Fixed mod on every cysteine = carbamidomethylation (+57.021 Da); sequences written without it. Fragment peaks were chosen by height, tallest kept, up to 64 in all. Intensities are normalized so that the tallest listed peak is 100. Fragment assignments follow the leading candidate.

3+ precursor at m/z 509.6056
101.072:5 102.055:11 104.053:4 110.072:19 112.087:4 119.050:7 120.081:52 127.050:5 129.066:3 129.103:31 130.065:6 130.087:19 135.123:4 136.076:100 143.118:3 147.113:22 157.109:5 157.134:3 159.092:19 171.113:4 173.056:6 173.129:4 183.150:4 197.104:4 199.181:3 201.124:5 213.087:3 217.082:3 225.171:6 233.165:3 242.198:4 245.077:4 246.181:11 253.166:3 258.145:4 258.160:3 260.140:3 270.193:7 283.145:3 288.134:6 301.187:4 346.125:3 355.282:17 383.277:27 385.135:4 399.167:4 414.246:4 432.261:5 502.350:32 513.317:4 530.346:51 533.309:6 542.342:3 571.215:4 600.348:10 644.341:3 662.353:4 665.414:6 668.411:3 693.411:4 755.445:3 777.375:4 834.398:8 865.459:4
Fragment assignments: y(1) +K at 147.11 | y(2) +V at 246.18 | y(3) +W at 432.26 | y(4) +T at 533.31 | y(5) +E at 662.35 | y(6) +D at 777.38 | y(7) +G at 834.40 | b(2) +RI at 270.19 | b(3) +I at 383.28 | b(4) +F at 530.35 | b(5) +Y at 693.41 | b(7) +GD at 865.46 | y(1)-H2O at 129.10 | y(1)-NH3 at 130.09 | y(5)-H2O at 644.34 | b(2)-NH3 at 253.17 | b(4)-NH3 at 513.32 | a(2) at 242.20 | a(3) at 355.28 | a(4) at 502.35 | a(5) at 665.41 | int(GD) at 173.06 | int(DE-CO) at 217.08 | int(DE) at 245.08 | int(TW-CO) at 260.14 | int(TW) at 288.13 | int(DET) at 346.13 | E immonium at 102.06 | R-NH3 immonium at 112.09 | F immonium at 120.08 | Y immonium at 136.08 | W immonium at 159.09
Top hit: RIIFYGDETWVK (0.99)
PTMs: none; Chemical formula: C73H107N17O19; Calculated monoisotopic mass: 1525.7929 Da; Error: +1.3 ppm; Matched intensity: 77%; Bonds covered: 10 of 11; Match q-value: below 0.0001; Protein match: Phosphatidylinositol glycan anchor biosynthesis, class G (Pigg, D3Z3Y1); Protein positions: 157-168; Taxon: Mus musculus; Measured neutral mass: 1525.795 Da; Stretches of unproven order: R1-I2

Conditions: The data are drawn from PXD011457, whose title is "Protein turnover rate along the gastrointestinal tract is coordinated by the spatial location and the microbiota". Sample origin: Mus musculus. Sample details: fraction: SAX fraction pH 3. The protease used was trypsin. Fragmentation: HCD.